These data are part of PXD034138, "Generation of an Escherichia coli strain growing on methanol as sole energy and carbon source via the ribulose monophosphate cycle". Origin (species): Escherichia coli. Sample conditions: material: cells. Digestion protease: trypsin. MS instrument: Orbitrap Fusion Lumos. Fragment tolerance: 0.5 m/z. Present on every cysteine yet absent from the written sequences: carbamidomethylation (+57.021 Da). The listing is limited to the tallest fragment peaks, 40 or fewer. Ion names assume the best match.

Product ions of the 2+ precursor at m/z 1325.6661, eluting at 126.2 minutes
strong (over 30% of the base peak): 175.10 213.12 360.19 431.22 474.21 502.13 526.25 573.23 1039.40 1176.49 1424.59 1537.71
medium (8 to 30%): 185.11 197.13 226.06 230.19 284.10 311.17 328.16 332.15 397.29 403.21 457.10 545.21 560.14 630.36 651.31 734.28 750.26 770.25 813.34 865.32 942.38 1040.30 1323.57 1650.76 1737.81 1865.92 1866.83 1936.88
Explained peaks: 1039.40 = y(9); 213.12 = b(2); 1424.59 = y(12); 1176.49 = y(10); 1537.71 = y(13); 526.25 = y(4); 175.10 = y(1); 813.34 = y(7); 1737.81 = y(15); 1040.30 = y(9) isotope; 1865.92 = y(17); 1936.88 = y(18); 185.11 = a(2); 1866.83 = y(17) isotope; 1650.76 = y(14); 942.38 = y(8); 1323.57 = y(11); 397.29 = a(4)
Suggested sequence: IVPDFAAAGASIITFHPEASEHVDR
Confidence: firm
PTMs: none
Calculated monoisotopic mass: 2649.3187 Da
Precursor mass error: -0.4 ppm
Intensity explained: 54%
Bonds covered: 14 of 24
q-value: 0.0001
Source protein: Ribulose-phosphate 3-epimerase (rpe, P0AG09)
Neutral mass: 2649.318 Da
Order taken from the database: I1-V2, P3-A7, G9-A10, A19-E21, H22-D24